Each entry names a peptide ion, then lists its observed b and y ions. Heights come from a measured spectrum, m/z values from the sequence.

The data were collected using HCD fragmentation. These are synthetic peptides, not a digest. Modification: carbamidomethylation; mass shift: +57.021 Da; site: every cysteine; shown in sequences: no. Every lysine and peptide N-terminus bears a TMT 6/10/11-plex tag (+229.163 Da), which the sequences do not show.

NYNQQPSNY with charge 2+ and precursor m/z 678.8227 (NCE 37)
• 182.081 → 9.0 [y1]
• 296.124 → 17.0 [y2]
• 344.213 → 39.0 [b1]
• 383.156 → 6.0 [y3]
• 480.209 → 24.0 [y4]
• 507.276 → 52.0 [b2]
• 621.319 → 71.0 [b3]
• 749.378 → 100.0 [b4]
• 877.437 → 96.0 [b5]
• 974.489 → 2.0 [b6]
• 1061.521 → 4.0 [b7]
• 1175.564 → 2.0 [b8]

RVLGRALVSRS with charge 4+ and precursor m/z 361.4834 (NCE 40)
• 106.050 → 13.9 [y1]
• 193.639 → 54.4 [b1^2]
• 243.174 → 6.3 [b2^2]
• 262.151 → 78.5 [y2]
• 271.187 → 45.6 [b5^3]
• 294.866 → 8.9 [b6^3]
• 299.716 → 8.9 [b3^2]
• 328.226 → 25.3 [b4^2]
• 332.561 → 10.1 [b7^3]
• 349.183 → 98.7 [y3]
• 386.271 → 7.6 [b1]
• 406.277 → 7.6 [b5^2]
• 423.251 → 36.7 [y8^2]
• 441.795 → 7.6 [b6^2]
• 448.251 → 100.0 [y4]
• 479.793 → 31.6 [y9^2]
• 498.337 → 12.7 [b7^2]
• 529.327 → 16.5 [y10^2]
• 561.336 → 30.4 [y5]
• 591.388 → 8.9 [b9^2]
• 632.373 → 26.6 [y6]
• 655.445 → 15.2 [b4]

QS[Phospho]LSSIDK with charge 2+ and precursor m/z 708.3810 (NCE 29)
• 358.229 → 37.0 [b1]
• 376.276 → 100.0 [y1]
• 491.303 → 22.0 [y2]
• 525.227 → 16.0 [b2]
• 604.387 → 14.0 [y3]
• 638.311 → 4.0 [b3]
• 691.419 → 25.0 [y4]
• 725.343 → 5.0 [b4]
• 778.451 → 51.0 [y5]
• 891.535 → 54.0 [y6]
• 1040.486 → 28.0 [b7]
• 1058.533 → 8.0 [y7]

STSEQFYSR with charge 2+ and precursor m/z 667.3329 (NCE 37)
• 175.119 → 38.0 [y1]
• 262.151 → 6.0 [y2]
• 317.202 → 14.0 [b1]
• 418.250 → 11.0 [b2]
• 425.214 → 7.0 [y3]
• 505.282 → 17.0 [b3]
• 572.283 → 10.0 [y4]
• 634.325 → 53.0 [b4]
• 700.341 → 32.0 [y5]
• 762.383 → 100.0 [b5]
• 829.384 → 7.0 [y6]
• 909.452 → 60.0 [b6]
• 916.416 → 20.0 [y7]
• 1017.464 → 23.0 [y8]
• 1072.515 → 16.0 [b7]
• 1159.547 → 24.0 [b8]

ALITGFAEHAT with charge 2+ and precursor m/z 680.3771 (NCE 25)
• 301.207 → 3.0 [b1]
• 328.162 → 21.0 [y3]
• 414.291 → 3.0 [b2]
• 457.204 → 5.0 [y4]
• 527.375 → 5.0 [b3]
• 528.241 → 2.0 [y5]
• 585.329 → 100.0 [b9^2]
• 620.848 → 100.0 [b10^2]
• 628.423 → 3.0 [b4]
• 675.310 → 1.0 [y6]
• 685.445 → 4.0 [b5]
• 832.513 → 7.0 [b6]
• 833.379 → 1.0 [y8]
• 903.550 → 10.0 [b7]
• 946.463 → 1.0 [y9]
• 1032.593 → 39.0 [b8]
• 1059.547 → 1.0 [y10]

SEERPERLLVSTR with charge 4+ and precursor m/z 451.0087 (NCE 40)
• 175.119 → 100.0 [y1]
• 276.167 → 14.0 [y2]
• 317.202 → 39.0 [b1]
• 357.549 → 2.0 [y9^3]
• 363.199 → 82.0 [y3]
• 366.198 → 30.0 [b4^2]
• 371.867 → 19.0 [b7^3]
• 409.582 → 16.0 [y10^3]
• 414.724 → 2.0 [b5^2]
• 422.772 → 22.0 [y7^2]
• 446.245 → 72.0 [b2]
• 447.256 → 18.0 [b9^3]
• 452.597 → 35.0 [y11^3]
• 462.267 → 76.0 [y4]
• 479.246 → 31.0 [b6^2]
• 487.293 → 13.0 [y8^2]
• 509.289 → 5.0 [b11^3]
• 535.819 → 76.0 [y9^2]
• 542.972 → 5.0 [b12^3]
• 557.296 → 5.0 [b7^2]
• 670.380 → 14.0 [b9^2]
• 688.435 → 26.0 [y6]

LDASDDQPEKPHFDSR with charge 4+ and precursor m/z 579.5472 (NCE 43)
• 175.119 → 13.0 [y1]
• 262.151 → 100.0 [y2]
• 331.156 → 11.0 [y5^2]
• 343.254 → 16.0 [b1]
• 377.178 → 6.0 [y3]
• 379.683 → 5.0 [y6^2]
• 447.909 → 4.0 [y9^3]
• 458.281 → 70.0 [b2]
• 524.246 → 14.0 [y4]
• 529.318 → 37.0 [b3]
• 558.312 → 10.0 [y7^2]
• 616.350 → 18.0 [b4]
• 622.833 → 5.0 [y8^2]
• 661.305 → 9.0 [y5]
• 671.359 → 24.0 [y9^2]
• 731.377 → 30.0 [b5]
• 758.358 → 20.0 [y6]
• 779.412 → 1.0 [b10^2]
• 846.404 → 26.0 [b6]
• 974.463 → 4.0 [b7]

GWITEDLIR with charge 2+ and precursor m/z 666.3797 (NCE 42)
• 175.119 → 100.0 [y1]
• 287.192 → 32.0 [b1]
• 288.203 → 12.0 [y2]
• 401.287 → 84.0 [y3]
• 473.271 → 34.0 [b2]
• 516.314 → 15.0 [y4]
• 586.355 → 25.0 [b3]
• 687.403 → 9.0 [b4]
• 746.404 → 6.0 [y6]
• 816.445 → 6.0 [b5]
• 859.488 → 8.0 [y7]
• 931.472 → 51.0 [b6]
• 1044.556 → 8.0 [b7]
• 1045.568 → 7.0 [y8]
• 1157.640 → 4.0 [b8]

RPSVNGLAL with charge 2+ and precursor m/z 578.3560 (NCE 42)
• 132.102 → 26.0 [y1]
• 203.139 → 24.0 [y2]
• 335.216 → 2.0 [b4^2]
• 386.271 → 13.0 [b1]
• 392.237 → 32.0 [b5^2]
• 420.748 → 100.0 [b6^2]
• 477.290 → 47.0 [b7^2]
• 512.809 → 17.0 [b8^2]
• 570.356 → 3.0 [b3]
• 669.424 → 3.0 [b4]
• 770.441 → 2.0 [y8]
• 783.467 → 7.0 [b5]
• 840.489 → 41.0 [b6]
• 953.573 → 9.0 [b7]
• 1024.610 → 2.0 [b8]

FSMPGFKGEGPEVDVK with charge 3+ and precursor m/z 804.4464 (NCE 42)
• 376.276 → 69.0 [y1]
• 377.239 → 57.0 [b1]
• 464.271 → 97.0 [b2]
• 475.344 → 100.0 [y2]
• 590.371 → 21.0 [y3]
• 595.311 → 41.0 [b3]
• 627.359 → 6.0 [b7^2]
• 655.870 → 4.0 [b8^2]
• 689.440 → 10.0 [y4]
• 692.364 → 3.0 [b4]
• 720.391 → 10.0 [b9^2]
• 748.902 → 6.0 [b10^2]
• 749.385 → 11.0 [b5]
• 758.443 → 3.0 [y10^2]
• 797.429 → 1.0 [b11^2]
• 818.482 → 4.0 [y5]
• 831.977 → 3.0 [y11^2]
• 860.488 → 2.0 [y12^2]
• 861.950 → 6.0 [b12^2]
• 896.454 → 6.0 [b6]
• 909.014 → 10.0 [y13^2]
• 915.535 → 9.0 [y6]
• 968.998 → 8.0 [b14^2]
• 972.556 → 14.0 [y7]
• 974.534 → 2.0 [y14^2]
• 1018.050 → 1.0 [y15^2]
• 1101.599 → 3.0 [y8]
• 1158.620 → 8.0 [y9]
• 1253.712 → 1.0 [b7]

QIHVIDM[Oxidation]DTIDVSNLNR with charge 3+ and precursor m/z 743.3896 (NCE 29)
• 175.119 → 6.0 [y1]
• 289.162 → 7.0 [y2]
• 304.690 → 79.0 [b3^2]
• 354.224 → 87.0 [b4^2]
• 358.229 → 3.0 [b1]
• 402.246 → 5.0 [y3]
• 410.766 → 26.0 [b5^2]
• 468.279 → 68.0 [b6^2]
• 471.313 → 16.0 [b2]
• 516.289 → 9.0 [y4]
• 541.797 → 25.0 [b7^2]
• 599.310 → 70.0 [b8^2]
• 603.321 → 48.0 [y5]
• 608.372 → 44.0 [b3]
• 649.834 → 48.0 [b9^2]
• 702.389 → 40.0 [y6]
• 706.376 → 10.0 [b10^2]
• 707.440 → 27.0 [b4]
• 763.890 → 53.0 [b11^2]
• 813.424 → 13.0 [b12^2]
• 817.416 → 100.0 [y7]
• 820.524 → 21.0 [b5]
• 856.940 → 2.0 [b13^2]
• 913.961 → 4.0 [b14^2]
• 930.500 → 46.0 [y8]
• 935.551 → 9.0 [b6]
• 970.503 → 2.0 [b15^2]
• 1027.525 → 2.0 [b16^2]
• 1031.548 → 32.0 [y9]
• 1146.575 → 25.0 [y10]
• 1293.610 → 11.0 [y11]
• 1408.637 → 21.0 [y12]
• 1521.721 → 7.0 [y13]